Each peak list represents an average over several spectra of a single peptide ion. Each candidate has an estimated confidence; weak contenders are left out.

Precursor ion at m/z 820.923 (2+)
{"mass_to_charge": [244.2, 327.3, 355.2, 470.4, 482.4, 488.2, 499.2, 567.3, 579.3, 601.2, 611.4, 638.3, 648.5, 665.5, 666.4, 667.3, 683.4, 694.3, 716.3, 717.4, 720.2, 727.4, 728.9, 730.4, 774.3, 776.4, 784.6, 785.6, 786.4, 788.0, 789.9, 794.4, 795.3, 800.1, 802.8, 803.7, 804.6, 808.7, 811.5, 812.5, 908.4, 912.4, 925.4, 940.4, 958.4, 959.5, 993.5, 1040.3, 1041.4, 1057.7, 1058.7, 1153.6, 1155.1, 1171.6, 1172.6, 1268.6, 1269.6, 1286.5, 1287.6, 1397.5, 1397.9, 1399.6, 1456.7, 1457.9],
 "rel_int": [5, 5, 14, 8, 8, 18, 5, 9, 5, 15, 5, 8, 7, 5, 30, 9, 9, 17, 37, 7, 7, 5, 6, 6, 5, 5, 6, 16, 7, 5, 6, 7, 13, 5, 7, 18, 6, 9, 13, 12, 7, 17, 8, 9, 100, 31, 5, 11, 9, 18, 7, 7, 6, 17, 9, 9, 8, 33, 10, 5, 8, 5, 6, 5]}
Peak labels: 244.2 = y2, 488.2 = y4, 601.2 = y5, 716.3 = y6, 958.4 = y8, 1057.7 = y9, 1171.6 = y10, 1286.5 = y11, 1399.6 = y12, 1456.7 = y13, 728.9 = y13^2, 785.6 = y14^2, 355.2 = b4, 470.4 = b5, 683.4 = b7, 925.4 = b9, 1040.3 = b10, 1268.6 = b12, 1397.5 = b13, 940.4 = y8-H2O, 567.3 = b6-NH3, 665.5 = b7-H2O, 666.4 = b7-NH3, 794.4 = b8-H2O, 795.3 = b8-NH3, 908.4 = b9-NH3, 327.3 = a4, 667.3 = b7-NH3 13C, 717.4 = y6 13C, 959.5 = y8 13C, 1058.7 = y9 13C, 1172.6 = y10 13C, 1269.6 = b12 13C, 1287.6 = y11 13C
Peptide: ALGLDNVEIDIDEPK
ID confidence: 99%
Mods: none
Formula: C71H117N17O27
Intensity explained: 68%
Backbone bonds with an ion: 12 of 14
Taxon: Schizosaccharomyces pombe
Residues the ladder does not order: E8-I9, P14-K15

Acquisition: Material from Schizosaccharomyces pombe was analysed. MS/MS fragmentation: CID. Fragment tolerance: 0.5 m/z.